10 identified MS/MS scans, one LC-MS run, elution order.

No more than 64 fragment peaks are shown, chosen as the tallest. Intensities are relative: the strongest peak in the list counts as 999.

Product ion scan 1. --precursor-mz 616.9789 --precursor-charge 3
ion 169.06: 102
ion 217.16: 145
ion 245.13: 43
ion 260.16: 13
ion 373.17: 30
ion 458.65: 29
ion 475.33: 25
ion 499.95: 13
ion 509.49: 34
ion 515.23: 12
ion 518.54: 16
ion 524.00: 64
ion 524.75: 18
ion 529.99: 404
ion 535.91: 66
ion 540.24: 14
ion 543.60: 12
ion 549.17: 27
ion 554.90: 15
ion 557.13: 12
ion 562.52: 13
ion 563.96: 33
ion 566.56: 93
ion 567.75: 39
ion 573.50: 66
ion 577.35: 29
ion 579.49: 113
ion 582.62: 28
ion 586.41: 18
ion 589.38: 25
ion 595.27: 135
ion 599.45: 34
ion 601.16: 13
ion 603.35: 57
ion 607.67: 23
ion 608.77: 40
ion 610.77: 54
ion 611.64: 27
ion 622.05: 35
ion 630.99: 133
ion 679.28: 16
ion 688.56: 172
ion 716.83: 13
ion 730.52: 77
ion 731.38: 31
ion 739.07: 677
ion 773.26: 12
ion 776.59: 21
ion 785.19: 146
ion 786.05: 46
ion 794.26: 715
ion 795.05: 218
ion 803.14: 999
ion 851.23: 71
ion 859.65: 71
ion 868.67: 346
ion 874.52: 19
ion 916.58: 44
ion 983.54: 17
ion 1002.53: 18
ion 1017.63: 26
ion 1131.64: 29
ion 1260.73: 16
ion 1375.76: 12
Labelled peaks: a2 = 217.16, b2 = 245.13, b3 = 373.17, y4 = 475.33, y9 2+ = 509.49, y14-H2O 3+ or y14-NH3 3+ = 529.99, y14 3+ = 535.91, y10 2+ = 566.56, y15 3+ = 579.49, b5 = 589.38, y5 = 603.35, y11-H2O 2+ = 622.05, y11 2+ = 630.99, y12 2+ = 688.56, y13 2+ = 739.07, y14 2+ = 803.14, y15 2+ = 868.67, y8 = 916.58, y9 = 1017.63, y10 = 1131.64, y11 = 1260.73, y12 = 1375.76
Likeliest peptide: LMQTDENTGKKQQATR (confidence 0.99)
Modified residues: none
Formula: C74H129N25O28S
Bonds covered: 10 of 15
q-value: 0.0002
Neutral mass: 1847.915 Da

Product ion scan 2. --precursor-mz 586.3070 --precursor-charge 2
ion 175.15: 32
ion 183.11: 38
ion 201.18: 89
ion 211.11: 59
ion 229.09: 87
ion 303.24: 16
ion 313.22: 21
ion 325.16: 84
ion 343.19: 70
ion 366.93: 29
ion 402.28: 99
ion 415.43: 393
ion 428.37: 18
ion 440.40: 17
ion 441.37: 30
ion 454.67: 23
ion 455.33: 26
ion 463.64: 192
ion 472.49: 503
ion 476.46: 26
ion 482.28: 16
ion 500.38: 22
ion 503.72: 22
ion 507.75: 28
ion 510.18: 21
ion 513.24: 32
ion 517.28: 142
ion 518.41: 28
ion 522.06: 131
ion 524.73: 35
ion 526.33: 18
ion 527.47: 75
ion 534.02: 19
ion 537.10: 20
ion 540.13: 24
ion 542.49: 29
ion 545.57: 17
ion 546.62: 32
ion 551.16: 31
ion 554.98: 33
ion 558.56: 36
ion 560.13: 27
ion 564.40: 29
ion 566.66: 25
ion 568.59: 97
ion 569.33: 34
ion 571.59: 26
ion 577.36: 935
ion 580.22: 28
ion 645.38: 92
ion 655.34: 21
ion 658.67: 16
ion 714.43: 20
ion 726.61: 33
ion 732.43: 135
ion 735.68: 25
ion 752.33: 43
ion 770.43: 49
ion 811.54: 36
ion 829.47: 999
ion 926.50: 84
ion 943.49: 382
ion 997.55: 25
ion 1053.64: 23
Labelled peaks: y1 = 175.15, a2 = 201.18, b2-H2O = 211.11, b2 = 229.09, y2 = 303.24, b3-H2O = 325.16, b3 = 343.19, y6 2+ = 366.93, y3 = 402.28, y7 2+ = 415.43, y8 2+ = 472.49, b5-NH3 = 510.18, y4 = 517.28, y4 isotope = 518.41, y9 2+ = 522.06, p-H2O 2+ = 577.36, y5 = 645.38, b6 = 655.34, y6-H2O = 714.43, y6 = 732.43, b7-H2O = 752.33, b7 = 770.43, y7-H2O = 811.54, y7 = 829.47, y8-NH3 = 926.50, y8 = 943.49, b9 = 997.55
Likeliest peptide: EVNPSKDVQR (confidence 0.99)
Modified residues: none
Formula: C48H82N16O18
Bonds covered: 9 of 9
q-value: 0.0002
Neutral mass: 1170.599 Da

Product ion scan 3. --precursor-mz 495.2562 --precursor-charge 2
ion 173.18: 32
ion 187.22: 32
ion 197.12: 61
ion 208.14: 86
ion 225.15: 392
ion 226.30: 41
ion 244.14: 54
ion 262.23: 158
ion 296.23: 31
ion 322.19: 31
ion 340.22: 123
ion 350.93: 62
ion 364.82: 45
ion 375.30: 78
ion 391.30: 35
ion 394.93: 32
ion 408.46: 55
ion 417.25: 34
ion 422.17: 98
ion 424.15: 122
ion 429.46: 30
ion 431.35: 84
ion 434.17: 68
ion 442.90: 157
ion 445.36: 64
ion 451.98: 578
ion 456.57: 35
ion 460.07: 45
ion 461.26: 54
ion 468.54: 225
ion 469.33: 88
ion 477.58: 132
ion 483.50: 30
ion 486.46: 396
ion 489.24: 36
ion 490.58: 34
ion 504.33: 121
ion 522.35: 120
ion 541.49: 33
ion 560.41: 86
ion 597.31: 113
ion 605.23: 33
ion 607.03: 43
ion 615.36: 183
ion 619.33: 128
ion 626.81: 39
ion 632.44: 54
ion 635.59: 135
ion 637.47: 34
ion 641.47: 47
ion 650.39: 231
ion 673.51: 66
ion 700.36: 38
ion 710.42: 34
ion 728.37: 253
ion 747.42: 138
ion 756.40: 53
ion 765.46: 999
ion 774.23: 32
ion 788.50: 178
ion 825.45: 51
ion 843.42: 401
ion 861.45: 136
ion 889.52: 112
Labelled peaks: a2 = 197.12, b2-NH3 = 208.14, b2 = 225.15, y2-H2O = 244.14, y2 = 262.23, b3-H2O = 322.19, b3 = 340.22, y3 = 375.30, y7-H2O 2+ = 442.90, y7 2+ = 451.98, p-H2O 2+ = 486.46, y4-H2O = 504.33, y4 = 522.35, b5-H2O = 597.31, b5 = 615.36, y5-H2O = 632.44, y5 = 650.39, b6-H2O = 710.42, b6 = 728.37, y6-H2O = 747.42, y6 = 765.46, b7-H2O = 825.45, b7 = 843.42
Likeliest peptide: SHDKFLDK (confidence 0.99)
Modified residues: none
Formula: C44H68N12O14
Bonds covered: 7 of 7
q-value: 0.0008
Neutral mass: 988.498 Da

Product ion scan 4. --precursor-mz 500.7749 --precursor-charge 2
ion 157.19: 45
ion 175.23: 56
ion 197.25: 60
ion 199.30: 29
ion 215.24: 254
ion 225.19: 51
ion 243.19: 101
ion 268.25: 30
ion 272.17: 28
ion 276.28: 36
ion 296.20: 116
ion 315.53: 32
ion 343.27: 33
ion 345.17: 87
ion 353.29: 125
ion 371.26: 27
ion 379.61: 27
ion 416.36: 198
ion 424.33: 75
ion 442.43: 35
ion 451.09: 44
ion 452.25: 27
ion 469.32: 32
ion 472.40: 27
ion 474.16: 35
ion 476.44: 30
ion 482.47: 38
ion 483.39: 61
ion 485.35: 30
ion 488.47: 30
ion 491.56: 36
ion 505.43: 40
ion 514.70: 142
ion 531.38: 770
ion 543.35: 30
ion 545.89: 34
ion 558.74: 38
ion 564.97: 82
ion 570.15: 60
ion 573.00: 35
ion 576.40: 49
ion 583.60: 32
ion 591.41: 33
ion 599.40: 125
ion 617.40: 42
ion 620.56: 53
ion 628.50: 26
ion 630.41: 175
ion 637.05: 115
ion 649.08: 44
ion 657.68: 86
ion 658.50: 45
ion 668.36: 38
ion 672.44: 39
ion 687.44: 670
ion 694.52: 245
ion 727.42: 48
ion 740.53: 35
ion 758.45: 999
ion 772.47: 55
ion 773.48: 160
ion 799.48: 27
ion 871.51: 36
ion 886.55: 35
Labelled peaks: y1-H2O = 157.19, y1 = 175.23, a2 = 215.24, b2-H2O = 225.19, b2 = 243.19, b3-H2O = 296.20, a4 = 343.27, y3 = 345.17, b4-H2O = 353.29, b4 = 371.26, y4 = 416.36, y5 = 531.38, y6 = 630.41, y7 = 687.44, b8 = 727.42, y8-H2O = 740.53, y8 = 758.45, y9 = 871.51
Likeliest peptide: ELAGVDAAVR (confidence 0.99)
Modified residues: none
Formula: C42H73N13O15
Bonds covered: 9 of 9
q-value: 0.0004
Neutral mass: 999.535 Da

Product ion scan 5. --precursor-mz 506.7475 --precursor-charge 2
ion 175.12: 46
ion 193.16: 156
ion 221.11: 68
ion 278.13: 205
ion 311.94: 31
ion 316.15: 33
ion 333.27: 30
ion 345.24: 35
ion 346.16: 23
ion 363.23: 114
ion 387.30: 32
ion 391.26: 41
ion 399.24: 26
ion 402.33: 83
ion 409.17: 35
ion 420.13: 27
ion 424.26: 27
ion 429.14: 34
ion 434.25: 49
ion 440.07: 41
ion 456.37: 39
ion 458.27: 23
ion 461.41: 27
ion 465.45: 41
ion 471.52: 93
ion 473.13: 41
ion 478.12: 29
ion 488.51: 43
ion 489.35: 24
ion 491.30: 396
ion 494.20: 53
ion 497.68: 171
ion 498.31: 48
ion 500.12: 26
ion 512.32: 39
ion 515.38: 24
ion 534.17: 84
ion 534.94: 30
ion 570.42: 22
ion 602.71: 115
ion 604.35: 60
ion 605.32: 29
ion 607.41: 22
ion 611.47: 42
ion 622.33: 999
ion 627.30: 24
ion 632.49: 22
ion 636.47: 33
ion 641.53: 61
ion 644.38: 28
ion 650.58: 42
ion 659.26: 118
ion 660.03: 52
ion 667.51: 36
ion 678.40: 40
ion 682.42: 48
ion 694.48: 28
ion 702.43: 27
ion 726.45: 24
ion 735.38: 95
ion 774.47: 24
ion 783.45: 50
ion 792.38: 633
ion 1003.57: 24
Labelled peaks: y1 = 175.12, a2 = 193.16, b2 = 221.11, b3 = 278.13, y3-NH3 = 316.15, y3 = 333.27, a4 = 363.23, b4 = 391.26, y4 = 434.25, y5 = 491.30, p-H2O 2+ = 497.68, y6-H2O = 604.35, y6 = 622.33, y7 = 735.38, y8-H2O = 774.47, y8 = 792.38
Likeliest peptide: GYGIMGTSAR (confidence 0.99)
Modified residues: none
Formula: C42H69N13O14S
Bonds covered: 7 of 9
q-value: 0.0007
Neutral mass: 1011.480 Da

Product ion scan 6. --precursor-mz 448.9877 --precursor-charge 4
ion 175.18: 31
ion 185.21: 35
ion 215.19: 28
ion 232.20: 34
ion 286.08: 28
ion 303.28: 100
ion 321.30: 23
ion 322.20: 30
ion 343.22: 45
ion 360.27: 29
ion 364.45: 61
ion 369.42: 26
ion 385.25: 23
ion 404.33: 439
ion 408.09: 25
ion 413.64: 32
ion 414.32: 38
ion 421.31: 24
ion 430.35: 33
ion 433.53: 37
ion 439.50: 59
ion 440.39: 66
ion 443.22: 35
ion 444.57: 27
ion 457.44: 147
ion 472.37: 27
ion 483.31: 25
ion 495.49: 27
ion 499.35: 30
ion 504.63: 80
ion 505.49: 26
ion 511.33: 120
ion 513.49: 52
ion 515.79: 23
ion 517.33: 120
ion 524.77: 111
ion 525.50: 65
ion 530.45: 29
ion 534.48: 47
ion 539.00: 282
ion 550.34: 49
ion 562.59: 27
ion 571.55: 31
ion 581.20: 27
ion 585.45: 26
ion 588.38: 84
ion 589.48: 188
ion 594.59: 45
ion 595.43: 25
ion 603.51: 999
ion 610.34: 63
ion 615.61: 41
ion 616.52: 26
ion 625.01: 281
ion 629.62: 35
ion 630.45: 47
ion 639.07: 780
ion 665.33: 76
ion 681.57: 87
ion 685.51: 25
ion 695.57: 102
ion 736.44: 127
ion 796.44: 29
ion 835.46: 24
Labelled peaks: y1 = 175.18, y2 = 232.20, y3 = 303.28, b3 = 343.22, y4 = 404.33, b8 2+ = 457.44, y5 = 517.33, y10-H2O 2+ = 524.77, b9 2+ = 539.00, y6 = 588.38, b10 2+ = 603.51, b11 2+ = 639.07, b12 2+ = 695.57
Likeliest peptide: RGELRDVSYEAITAGR (confidence 0.99)
Modified residues: none
Formula: C75H125N25O26
Bonds covered: 9 of 15
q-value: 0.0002
Neutral mass: 1791.922 Da

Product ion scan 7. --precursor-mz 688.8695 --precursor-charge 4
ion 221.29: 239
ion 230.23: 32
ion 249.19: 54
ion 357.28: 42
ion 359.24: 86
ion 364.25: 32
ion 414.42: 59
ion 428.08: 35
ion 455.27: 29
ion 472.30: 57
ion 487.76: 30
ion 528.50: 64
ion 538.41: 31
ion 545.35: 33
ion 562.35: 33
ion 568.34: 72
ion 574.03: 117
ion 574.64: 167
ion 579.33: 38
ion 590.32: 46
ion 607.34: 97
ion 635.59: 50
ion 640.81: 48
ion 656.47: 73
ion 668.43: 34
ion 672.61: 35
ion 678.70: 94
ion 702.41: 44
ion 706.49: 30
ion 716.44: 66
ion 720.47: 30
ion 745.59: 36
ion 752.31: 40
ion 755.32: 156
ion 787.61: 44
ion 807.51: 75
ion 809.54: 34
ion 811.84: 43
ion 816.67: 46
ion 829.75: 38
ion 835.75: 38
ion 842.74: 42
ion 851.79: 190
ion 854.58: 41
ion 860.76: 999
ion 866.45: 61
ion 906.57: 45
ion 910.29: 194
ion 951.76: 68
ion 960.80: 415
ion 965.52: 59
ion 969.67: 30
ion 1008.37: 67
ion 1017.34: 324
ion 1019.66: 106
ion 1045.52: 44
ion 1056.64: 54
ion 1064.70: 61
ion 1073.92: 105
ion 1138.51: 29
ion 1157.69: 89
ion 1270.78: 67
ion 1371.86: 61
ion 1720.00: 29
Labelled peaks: a2 = 221.29, b2 = 249.19, b3 = 364.25, y4 = 414.42, y5 = 528.50, y16 3+ = 574.03, b5-NH3 = 590.32, b5 = 607.34, y6 = 656.47, y19 3+ = 678.70, b6-H2O = 702.41, b6 = 720.47, y14 2+ = 755.32, y16-H2O 2+ = 851.79, y8 = 854.58, y16 2+ = 860.76, y17 2+ = 910.29, y18 2+ = 960.80, y9 = 969.67, y19 2+ = 1017.34, y10 = 1056.64, y20-H2O 2+ = 1064.70, y20 2+ = 1073.92, y11 = 1157.69, y12 = 1270.78, y13 = 1371.86, y16 = 1720.00
Likeliest peptide: TFDNELLTVPNHTLTSDVVKNPVAK (confidence 0.99)
Modified residues: none
Formula: C122H198N32O40
Bonds covered: 17 of 24
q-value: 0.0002
Neutral mass: 2751.449 Da

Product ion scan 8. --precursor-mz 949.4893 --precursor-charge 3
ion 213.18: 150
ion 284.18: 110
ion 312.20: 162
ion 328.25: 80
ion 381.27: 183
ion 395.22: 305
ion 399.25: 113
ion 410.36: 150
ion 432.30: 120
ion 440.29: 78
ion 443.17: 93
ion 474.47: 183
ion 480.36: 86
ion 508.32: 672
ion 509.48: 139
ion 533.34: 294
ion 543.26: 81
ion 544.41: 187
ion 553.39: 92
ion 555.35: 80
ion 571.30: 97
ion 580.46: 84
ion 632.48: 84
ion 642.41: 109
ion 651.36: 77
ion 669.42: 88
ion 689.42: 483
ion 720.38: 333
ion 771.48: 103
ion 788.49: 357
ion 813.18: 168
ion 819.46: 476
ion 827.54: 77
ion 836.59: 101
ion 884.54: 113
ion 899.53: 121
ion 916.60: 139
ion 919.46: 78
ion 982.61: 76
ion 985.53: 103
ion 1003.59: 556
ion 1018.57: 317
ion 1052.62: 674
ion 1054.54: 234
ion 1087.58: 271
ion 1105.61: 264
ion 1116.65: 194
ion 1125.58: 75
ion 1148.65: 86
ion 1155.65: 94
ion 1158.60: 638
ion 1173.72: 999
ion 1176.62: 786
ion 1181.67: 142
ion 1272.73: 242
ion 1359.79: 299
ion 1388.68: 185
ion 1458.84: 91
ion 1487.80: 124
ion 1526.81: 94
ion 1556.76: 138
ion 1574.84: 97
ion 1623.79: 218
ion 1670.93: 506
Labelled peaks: b3 = 395.22, b7 2+ = 410.36, y4 = 432.30, b8 2+ = 474.47, b4 = 508.32, b4 isotope = 509.48, y5 = 533.34, b10 2+ = 553.39, y6 = 632.48, y7 = 689.42, b6 = 720.38, y8-NH3 = 771.48, y8 = 788.49, b7 = 819.46, y9-NH3 = 899.53, y9 = 916.60, a8 = 919.46, y10-H2O = 985.53, y10 = 1003.59, b9 = 1018.57, b10-H2O = 1087.58, b10 = 1105.61, y11 = 1116.65, a11 or b23-H2O 2+ = 1148.65, y12-H2O = 1155.65, b11-H2O = 1158.60, y12 = 1173.72, b11 = 1176.62, y13 = 1272.73, y14 = 1359.79, b13 = 1388.68, y15 = 1458.84, b14 = 1487.80, b15-H2O = 1556.76, b15 = 1574.84, y17 = 1670.93
Likeliest peptide: [Acetyl]-SHQLPDVQASAPDVSVGLSQVGVTGVEK (confidence 0.99)
Modified residues: acetylation on the N-terminus
Formula: C122H200N34O44
Bonds covered: 20 of 27
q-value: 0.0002
Neutral mass: 2845.446 Da

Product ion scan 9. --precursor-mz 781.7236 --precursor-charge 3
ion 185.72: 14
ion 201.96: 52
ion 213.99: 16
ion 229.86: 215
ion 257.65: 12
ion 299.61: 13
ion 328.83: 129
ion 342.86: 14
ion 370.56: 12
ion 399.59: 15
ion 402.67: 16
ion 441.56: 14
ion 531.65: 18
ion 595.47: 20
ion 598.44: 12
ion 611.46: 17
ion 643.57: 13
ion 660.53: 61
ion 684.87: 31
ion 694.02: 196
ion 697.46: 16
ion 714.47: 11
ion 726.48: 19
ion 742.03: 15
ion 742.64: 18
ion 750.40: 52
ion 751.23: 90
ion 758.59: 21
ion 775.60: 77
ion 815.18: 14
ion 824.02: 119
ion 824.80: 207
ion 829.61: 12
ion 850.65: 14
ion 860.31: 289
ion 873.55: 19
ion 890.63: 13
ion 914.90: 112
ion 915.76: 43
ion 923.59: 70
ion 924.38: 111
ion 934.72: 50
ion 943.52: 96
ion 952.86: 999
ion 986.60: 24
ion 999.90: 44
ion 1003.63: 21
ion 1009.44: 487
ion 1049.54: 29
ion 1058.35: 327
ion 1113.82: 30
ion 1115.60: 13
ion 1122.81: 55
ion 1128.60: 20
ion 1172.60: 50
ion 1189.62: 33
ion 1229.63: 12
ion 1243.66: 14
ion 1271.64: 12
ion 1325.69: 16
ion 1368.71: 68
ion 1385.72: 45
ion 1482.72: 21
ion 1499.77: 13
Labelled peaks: y3 2+ = 201.96, y5 = 660.53, y13 2+ = 750.40, y6-NH3 = 758.59, y6 = 775.60, y14 2+ = 824.02, y16-H2O 2+ or y16-NH3 2+ = 914.90, y16 2+ = 923.59, y8-NH3 = 986.60, y8 = 1003.63, y19 2+ = 1058.35, y20-H2O 2+ = 1113.82, y20 2+ = 1122.81, y10-NH3 = 1172.60, y10 = 1189.62, y12-NH3 = 1368.71, y12 = 1385.72
Likeliest peptide: VEVLGQAFNPVGELDDEERAR (confidence 0.99)
Modified residues: none
Formula: C100H159N29O36
Bonds covered: 11 of 20
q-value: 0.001
Neutral mass: 2342.149 Da

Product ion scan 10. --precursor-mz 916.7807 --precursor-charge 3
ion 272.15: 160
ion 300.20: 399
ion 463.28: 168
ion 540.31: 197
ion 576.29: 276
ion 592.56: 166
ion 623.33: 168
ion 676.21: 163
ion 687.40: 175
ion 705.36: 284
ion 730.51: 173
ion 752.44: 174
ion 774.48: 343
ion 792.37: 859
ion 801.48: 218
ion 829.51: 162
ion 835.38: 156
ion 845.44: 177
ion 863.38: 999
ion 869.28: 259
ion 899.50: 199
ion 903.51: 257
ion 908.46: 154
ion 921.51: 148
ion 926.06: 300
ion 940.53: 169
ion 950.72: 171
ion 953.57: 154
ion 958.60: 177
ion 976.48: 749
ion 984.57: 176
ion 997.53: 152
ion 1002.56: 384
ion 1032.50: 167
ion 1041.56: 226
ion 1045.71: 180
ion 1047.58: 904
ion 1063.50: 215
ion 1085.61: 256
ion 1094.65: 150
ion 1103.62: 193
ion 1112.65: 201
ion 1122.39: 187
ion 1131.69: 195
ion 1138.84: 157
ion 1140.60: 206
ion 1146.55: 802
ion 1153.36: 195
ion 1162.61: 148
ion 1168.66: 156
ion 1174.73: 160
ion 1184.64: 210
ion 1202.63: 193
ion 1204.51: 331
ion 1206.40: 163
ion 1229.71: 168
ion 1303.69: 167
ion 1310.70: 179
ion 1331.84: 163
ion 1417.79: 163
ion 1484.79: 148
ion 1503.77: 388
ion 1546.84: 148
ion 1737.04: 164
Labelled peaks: a2 = 272.15, b2 = 300.20, b3 = 463.28, y5 = 576.29, y12 2+ = 623.33, y6-H2O = 687.40, y6 = 705.36, b13 2+ = 752.44, y7 = 792.37, y8-H2O = 845.44, y8 = 863.38, b7 = 903.51, y9 = 976.48, b8-H2O = 984.57, b8 = 1002.56, y10 = 1047.58, b9-H2O = 1085.61, b9 = 1103.62, y11 = 1146.55, b10-H2O = 1184.64, b10 = 1202.63, a11 = 1303.69, y14 = 1417.79, b13 = 1503.77, y15 = 1546.84
Likeliest peptide: LWYPDVEVTVEDGVVAIASENEDAK (confidence 0.99)
Modified residues: none
Formula: C122H186N28O44
Bonds covered: 15 of 24
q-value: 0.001
Neutral mass: 2747.320 Da

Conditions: Protease used: trypsin. Instrument: Orbitrap Fusion Lumos. Expect fragment mass errors of up to 0.5 m/z.